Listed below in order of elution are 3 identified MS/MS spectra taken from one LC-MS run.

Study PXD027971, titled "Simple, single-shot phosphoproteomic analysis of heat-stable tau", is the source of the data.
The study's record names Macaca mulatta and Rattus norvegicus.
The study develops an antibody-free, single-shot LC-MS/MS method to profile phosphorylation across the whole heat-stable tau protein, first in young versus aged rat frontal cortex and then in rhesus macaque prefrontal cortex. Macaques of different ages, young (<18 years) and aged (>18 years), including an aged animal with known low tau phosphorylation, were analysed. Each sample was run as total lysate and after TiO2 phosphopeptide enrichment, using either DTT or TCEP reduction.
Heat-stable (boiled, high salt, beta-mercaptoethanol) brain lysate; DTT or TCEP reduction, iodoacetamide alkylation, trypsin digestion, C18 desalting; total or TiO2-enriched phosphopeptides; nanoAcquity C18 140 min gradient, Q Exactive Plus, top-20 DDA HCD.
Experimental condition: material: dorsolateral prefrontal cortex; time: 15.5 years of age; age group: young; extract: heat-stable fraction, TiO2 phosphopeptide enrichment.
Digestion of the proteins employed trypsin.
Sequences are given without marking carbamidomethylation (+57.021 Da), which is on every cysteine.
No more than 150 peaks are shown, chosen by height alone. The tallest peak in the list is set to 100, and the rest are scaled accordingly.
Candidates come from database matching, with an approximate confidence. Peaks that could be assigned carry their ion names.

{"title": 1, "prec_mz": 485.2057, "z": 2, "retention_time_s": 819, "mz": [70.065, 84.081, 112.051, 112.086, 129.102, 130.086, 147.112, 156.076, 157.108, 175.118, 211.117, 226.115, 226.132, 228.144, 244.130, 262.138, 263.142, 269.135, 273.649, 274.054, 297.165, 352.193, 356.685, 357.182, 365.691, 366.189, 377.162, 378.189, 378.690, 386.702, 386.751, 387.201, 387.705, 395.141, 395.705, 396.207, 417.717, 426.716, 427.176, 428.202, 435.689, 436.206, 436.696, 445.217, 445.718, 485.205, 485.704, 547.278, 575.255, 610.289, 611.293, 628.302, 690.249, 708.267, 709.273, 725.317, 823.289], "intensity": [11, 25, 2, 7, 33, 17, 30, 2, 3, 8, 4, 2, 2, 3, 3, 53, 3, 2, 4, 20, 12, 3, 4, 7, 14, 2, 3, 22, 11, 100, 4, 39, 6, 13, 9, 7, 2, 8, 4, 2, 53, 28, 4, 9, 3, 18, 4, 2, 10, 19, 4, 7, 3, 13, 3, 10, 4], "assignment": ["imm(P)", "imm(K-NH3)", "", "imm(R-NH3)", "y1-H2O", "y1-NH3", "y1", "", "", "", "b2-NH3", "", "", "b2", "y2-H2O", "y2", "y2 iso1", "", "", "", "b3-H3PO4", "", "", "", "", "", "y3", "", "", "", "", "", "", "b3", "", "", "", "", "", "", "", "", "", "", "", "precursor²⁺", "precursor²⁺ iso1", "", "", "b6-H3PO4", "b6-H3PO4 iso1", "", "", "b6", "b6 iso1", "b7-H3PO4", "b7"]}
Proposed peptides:
1. ARS[Phospho]PTDDK, probability 99%
Monoisotopic mass: 968.3964 Da
Precursor mass error: +0.4 ppm
Intensity explained: 42%
Precursor neutral mass: 968.397 Da
Residues the ladder does not order: A1-R2, P4-T5

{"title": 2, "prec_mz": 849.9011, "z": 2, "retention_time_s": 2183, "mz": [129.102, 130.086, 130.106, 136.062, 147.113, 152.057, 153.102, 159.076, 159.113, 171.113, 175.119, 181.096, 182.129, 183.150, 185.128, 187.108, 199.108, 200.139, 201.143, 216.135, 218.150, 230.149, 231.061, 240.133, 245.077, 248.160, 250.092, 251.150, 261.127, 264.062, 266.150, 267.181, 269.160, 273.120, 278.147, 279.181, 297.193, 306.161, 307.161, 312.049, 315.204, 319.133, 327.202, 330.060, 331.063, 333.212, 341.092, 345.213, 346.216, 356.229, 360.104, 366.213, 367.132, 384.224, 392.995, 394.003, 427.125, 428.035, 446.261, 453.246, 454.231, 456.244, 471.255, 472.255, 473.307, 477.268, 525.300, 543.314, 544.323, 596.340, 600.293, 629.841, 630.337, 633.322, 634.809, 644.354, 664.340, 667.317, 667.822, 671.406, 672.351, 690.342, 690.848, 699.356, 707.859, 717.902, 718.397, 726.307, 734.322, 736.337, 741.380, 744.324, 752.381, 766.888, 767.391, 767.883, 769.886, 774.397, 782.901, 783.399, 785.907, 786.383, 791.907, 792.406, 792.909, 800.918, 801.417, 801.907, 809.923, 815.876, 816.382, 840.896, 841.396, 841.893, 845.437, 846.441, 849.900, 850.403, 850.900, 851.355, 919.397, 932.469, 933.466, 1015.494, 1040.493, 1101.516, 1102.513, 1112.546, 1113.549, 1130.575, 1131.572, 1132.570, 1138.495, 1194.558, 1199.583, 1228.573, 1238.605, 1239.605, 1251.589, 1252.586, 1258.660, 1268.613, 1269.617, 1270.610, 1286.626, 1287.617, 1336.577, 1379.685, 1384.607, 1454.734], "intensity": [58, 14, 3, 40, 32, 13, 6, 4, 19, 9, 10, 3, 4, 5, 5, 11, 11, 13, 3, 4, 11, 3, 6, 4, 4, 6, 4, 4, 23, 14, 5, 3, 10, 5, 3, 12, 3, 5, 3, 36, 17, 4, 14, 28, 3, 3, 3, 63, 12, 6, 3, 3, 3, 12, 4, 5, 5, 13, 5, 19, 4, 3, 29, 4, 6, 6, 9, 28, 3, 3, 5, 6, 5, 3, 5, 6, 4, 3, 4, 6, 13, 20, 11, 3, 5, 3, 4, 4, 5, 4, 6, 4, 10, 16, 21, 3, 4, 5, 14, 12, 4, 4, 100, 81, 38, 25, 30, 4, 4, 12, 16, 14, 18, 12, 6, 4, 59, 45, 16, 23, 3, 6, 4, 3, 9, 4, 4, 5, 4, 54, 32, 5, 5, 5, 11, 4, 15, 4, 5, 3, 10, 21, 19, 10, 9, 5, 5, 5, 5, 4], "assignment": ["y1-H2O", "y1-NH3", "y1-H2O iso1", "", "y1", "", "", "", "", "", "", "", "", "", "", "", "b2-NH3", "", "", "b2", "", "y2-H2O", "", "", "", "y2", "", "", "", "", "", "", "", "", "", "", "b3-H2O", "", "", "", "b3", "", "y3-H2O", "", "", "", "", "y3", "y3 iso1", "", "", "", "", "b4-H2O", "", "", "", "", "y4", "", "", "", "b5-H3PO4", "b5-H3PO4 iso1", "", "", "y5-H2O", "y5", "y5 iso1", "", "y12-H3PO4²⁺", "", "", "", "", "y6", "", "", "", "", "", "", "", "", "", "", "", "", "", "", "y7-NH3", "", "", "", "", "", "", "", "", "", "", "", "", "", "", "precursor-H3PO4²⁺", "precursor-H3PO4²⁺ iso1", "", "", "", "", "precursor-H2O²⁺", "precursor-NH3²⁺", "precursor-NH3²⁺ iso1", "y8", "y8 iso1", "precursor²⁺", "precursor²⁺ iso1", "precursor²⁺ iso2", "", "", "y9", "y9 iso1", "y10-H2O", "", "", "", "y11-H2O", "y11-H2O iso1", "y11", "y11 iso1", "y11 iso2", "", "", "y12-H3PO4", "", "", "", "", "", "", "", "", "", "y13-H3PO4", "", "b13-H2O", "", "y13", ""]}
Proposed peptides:
1. KSVSS[Phospho]PTSSNTPTPTK, probability 90%
2. KSVS[Phospho]SPTSSNTPTPTK, probability 10%
These differ only in where the modification sits.
Monoisotopic mass: 1697.7873 Da
Precursor mass error: +0.2 ppm
Intensity explained: 41%
Precursor neutral mass: 1697.788 Da
Residues the ladder does not order: K1-S2, S4-S5, P6-T7, S9-N10

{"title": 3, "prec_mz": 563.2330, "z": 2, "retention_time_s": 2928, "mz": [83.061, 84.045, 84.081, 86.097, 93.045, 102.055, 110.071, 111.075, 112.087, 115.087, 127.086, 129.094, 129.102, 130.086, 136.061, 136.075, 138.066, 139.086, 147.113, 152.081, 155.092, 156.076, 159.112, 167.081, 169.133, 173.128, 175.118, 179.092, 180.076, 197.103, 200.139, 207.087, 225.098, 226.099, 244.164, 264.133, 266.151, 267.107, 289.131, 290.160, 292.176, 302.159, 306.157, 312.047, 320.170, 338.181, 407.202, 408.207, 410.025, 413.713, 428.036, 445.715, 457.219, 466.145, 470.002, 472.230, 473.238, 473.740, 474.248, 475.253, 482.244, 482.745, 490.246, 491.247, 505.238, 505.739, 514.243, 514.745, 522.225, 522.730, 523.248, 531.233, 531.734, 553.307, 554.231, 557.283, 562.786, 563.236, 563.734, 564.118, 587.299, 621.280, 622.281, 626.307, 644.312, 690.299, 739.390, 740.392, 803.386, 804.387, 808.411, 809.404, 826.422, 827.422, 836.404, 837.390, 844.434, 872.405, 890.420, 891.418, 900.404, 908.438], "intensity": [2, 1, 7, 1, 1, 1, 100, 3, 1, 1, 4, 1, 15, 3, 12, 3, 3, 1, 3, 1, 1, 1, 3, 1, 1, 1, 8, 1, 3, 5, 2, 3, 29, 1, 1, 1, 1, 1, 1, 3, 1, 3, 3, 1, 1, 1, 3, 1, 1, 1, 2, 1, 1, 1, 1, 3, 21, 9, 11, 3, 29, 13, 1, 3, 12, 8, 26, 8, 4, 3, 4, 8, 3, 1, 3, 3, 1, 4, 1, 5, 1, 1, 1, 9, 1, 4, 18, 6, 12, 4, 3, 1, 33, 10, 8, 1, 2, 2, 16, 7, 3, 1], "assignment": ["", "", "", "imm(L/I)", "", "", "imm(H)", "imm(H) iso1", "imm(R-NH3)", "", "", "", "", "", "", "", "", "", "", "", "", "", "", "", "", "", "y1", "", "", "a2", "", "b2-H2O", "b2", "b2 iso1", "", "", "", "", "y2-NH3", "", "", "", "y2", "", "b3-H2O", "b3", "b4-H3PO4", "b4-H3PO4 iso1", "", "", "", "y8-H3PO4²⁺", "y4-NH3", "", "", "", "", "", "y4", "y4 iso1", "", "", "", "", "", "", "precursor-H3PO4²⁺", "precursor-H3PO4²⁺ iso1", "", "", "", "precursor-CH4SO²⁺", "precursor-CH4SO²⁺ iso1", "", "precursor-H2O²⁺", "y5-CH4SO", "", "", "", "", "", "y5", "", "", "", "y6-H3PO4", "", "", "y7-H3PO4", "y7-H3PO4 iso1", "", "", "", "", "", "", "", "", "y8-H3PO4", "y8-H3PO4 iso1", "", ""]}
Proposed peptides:
1. HSIS[Phospho]M[Oxidation]PAMR, probability 98%
Monoisotopic mass: 1124.4508 Da
Precursor mass error: +0.6 ppm
Intensity explained: 47%
Precursor neutral mass: 1124.451 Da
Residues the ladder does not order: H1-S2, P6-A7